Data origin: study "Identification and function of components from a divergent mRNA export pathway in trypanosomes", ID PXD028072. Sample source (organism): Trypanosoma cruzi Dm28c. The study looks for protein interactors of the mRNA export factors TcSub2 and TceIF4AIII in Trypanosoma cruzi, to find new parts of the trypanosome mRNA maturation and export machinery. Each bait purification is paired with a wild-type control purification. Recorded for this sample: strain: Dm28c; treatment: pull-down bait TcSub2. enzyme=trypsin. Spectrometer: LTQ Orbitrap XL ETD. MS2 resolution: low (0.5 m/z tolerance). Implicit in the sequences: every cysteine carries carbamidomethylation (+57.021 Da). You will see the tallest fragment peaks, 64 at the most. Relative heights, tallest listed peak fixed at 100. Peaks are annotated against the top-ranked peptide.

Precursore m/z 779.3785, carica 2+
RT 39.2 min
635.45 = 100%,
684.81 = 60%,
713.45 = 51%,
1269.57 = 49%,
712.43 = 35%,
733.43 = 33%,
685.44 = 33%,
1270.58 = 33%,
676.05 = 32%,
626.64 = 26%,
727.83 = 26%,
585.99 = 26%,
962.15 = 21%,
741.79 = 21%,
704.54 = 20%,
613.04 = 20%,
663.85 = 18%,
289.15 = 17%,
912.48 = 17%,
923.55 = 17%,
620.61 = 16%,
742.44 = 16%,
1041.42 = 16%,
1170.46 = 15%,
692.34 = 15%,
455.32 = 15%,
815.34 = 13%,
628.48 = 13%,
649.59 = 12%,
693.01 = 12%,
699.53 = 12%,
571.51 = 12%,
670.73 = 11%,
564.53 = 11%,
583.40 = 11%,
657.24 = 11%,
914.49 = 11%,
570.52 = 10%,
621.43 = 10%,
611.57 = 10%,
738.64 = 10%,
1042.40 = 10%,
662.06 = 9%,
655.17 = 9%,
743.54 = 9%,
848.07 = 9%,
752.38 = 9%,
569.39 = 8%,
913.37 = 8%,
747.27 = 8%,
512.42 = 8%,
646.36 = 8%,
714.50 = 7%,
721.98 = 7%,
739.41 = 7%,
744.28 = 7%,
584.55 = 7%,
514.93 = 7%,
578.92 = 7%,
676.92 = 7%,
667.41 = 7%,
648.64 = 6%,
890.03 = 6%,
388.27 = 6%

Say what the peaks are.
289.15 y4, 388.27 y5, 455.32 b4, 512.42 b5, 583.40 b6, 585.99 b11^2, 635.45 b12^2, 646.36 y7, 684.81 b13^2, 712.43 b7, 713.45 b14^2, 912.48 b9, 913.37 b9 isotope, 1041.42 b10, 1042.40 b10 isotope, 1170.46 b11, 1269.57 b12, 1270.58 b12 isotope

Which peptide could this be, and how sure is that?
GRLQGAEAEEEVVGGG
How sure: almost certain

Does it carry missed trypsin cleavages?
Missed after R2; count 1.

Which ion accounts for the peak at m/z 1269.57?
m/z: 1269.57 | Ion: b12 | Description: the first 12 residues (GRLQGAEAEEEV), charge 1+